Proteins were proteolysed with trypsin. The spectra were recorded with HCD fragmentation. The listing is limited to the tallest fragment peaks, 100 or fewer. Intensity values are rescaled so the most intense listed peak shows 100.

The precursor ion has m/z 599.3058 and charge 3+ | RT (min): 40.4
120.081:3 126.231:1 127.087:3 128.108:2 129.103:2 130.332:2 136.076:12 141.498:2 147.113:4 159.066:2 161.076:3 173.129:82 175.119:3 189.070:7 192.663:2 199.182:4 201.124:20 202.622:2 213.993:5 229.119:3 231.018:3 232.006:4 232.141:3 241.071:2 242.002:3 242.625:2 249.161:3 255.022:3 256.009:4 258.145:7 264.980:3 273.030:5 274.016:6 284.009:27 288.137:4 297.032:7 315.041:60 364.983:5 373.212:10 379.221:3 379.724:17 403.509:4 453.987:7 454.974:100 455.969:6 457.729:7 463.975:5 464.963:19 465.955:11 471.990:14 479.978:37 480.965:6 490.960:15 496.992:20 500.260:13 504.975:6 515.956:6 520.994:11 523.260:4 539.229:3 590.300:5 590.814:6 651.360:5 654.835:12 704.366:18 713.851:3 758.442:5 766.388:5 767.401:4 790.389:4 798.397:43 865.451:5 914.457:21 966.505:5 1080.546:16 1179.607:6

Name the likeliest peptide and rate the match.
SIGMVEVNTVDKYQGR (almost certain)

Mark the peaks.
y1: 175.119
y2: 232.141
y4: 523.260
y5: 651.360
y6: 766.388
y7: 865.451
y8: 966.505
y9: 1080.546
y10: 1179.607
y11++: 654.835
y12++: 704.366
y14++: 798.397
b2: 201.124
b3: 258.145
a2: 173.129
int(GMV): 288.137
immonium Y: 136.076

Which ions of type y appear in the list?
y1, y2, y4, y5, y6, y7, y8, y9, y10, y11, y12 and y14.

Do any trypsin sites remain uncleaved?
1, after K12.

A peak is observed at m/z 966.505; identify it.
The ion at m/z 966.505 is y8, corresponding to the last 8 residues (TVDKYQGR), charge 1+.

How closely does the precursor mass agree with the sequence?
The expected m/z is 599.3051, making the error +1.2 ppm.